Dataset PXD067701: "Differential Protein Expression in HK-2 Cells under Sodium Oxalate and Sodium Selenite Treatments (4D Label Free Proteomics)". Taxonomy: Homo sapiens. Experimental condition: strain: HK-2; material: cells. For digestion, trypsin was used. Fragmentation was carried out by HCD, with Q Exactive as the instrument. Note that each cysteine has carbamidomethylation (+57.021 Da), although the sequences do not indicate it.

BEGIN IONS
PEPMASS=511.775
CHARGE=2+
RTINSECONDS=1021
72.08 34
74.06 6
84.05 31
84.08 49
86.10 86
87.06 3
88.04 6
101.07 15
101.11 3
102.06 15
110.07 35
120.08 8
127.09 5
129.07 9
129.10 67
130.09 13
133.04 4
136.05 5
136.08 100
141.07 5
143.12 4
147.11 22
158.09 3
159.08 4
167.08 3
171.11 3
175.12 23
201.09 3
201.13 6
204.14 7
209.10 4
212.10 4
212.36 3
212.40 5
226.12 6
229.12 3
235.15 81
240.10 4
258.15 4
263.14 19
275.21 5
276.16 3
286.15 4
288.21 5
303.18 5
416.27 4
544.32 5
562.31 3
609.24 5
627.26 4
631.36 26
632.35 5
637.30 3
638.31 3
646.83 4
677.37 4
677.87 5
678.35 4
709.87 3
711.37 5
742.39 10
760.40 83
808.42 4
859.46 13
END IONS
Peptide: YVESQLQR (confident)
Elemental formula: C44H71N13O15 | Bonds covered: 7 of 7 | Protein match: Thioredoxin domain-containing protein 5 (TXNDC5, Q8NBS9) | Protein positions: 289-296 | Protein's organism: Homo sapiens | Precursor neutral mass: 1021.535 Da | Peptide ends: one end was not made by the enzyme | Order not fixed by the main ion series: none
Interpreted peaks: 72.08 = imm. V, 84.05 = imm. E-H2O, 86.10 = imm. L/I, 101.07 = imm. Q, 102.06 = imm. E, 136.08 = imm. Y, 158.09 = y1-NH3, 175.12 = y1, 201.13 = internal VE-CO, 229.12 = internal VE, 235.15 = a2, 263.14 = b2, 286.15 = y2-NH3, 303.18 = y2, 416.27 = y3, 544.32 = y4, 631.36 = y5, 742.39 = y6-H2O, 760.40 = y6, 859.46 = y7